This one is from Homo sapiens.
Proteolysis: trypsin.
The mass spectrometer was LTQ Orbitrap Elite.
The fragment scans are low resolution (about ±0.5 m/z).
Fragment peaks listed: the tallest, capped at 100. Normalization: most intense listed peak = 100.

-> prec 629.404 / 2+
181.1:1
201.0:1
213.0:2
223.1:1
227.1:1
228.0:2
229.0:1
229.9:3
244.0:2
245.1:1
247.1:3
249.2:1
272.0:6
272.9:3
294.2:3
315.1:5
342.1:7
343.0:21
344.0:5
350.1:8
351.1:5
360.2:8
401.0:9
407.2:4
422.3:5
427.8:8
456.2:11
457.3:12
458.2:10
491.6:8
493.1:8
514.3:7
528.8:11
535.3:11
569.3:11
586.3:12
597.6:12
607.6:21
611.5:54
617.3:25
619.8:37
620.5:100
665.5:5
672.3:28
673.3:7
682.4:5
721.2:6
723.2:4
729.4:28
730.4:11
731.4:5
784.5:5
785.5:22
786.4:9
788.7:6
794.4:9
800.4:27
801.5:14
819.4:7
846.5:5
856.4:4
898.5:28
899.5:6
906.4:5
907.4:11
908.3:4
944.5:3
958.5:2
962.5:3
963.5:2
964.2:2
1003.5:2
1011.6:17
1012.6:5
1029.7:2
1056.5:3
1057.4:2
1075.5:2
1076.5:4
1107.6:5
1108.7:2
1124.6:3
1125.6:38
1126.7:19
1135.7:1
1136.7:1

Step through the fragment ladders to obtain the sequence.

The precursor appears at m/z 629.404 with charge 2+; its neutral mass is 1256.793 Da.

y ladder from the C-terminus, baseline water + proton = 19.018:
y? 401.0: +382.0 = a gap of unknown composition
y? 458.2: +57.2 = G
y? 672.3: +214.1 = a mass that would fit D + V, or L/I + T
y? 785.5: +113.2 = L/I
y? 898.5: +113.0 = L/I
y? 1011.6: +113.1 = L/I
y? 1125.6: +114.0 = N
Intact peptide (MH+) less the final y ion: 132.2 = a gap of unknown composition

b series, N-terminal residue first, counted from a proton (1.007):
b2 247.1: +246.1 = a mass that would fit D + M, or F + V, or M(+15.99) + V
b3 360.2: +113.1 = L/I
b5 586.3: +226.1 = a mass that would fit E + P, or L/I + L/I
b7 800.4: +214.1 = a mass that would fit D + V, or L/I + T
b9 944.5: +144.1 = a mass that would fit G + S
Spacing between the final b ion and MH+ minus water: 295.3 = a gap of unknown composition

Joining the ladders at b 944.5 and y 401.0: 86.7 = S

Combined: [gap 132.2]NLLL[gap 214.1]GS[gap 295.3]. These steps give only the mass of each gap. L is written for L/I.

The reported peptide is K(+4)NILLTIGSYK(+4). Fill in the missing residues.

The gap of 132.2 is K(+4), calculated 132.120.
The gap of 214.1 is TI, calculated 214.132.
The gap of 295.3 is YK(+4), calculated 295.183.
Calculated mass 1256.794 Da; observed 1256.793 Da.

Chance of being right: 99%
Fragment matches:
m/z 401.0: y3
m/z 458.2: y4
m/z 672.3: y6
m/z 785.5: y7
m/z 898.5: y8
m/z 1011.6: y9
m/z 1125.6: y10
m/z 247.1: b2
m/z 360.2: b3
m/z 586.3: b5
m/z 800.4: b7
m/z 944.5: b9
m/z 342.1: b3-H2O
m/z 343.0: b3-NH3
m/z 456.2: b4-NH3
m/z 569.3: b5-NH3
m/z 620.5: prec-H2O 2+
m/z 673.3: y6 isotope
m/z 786.4: y7 isotope
m/z 801.5: b7 isotope
m/z 899.5: y8 isotope
m/z 1012.6: y9 isotope
m/z 1126.7: y10 isotope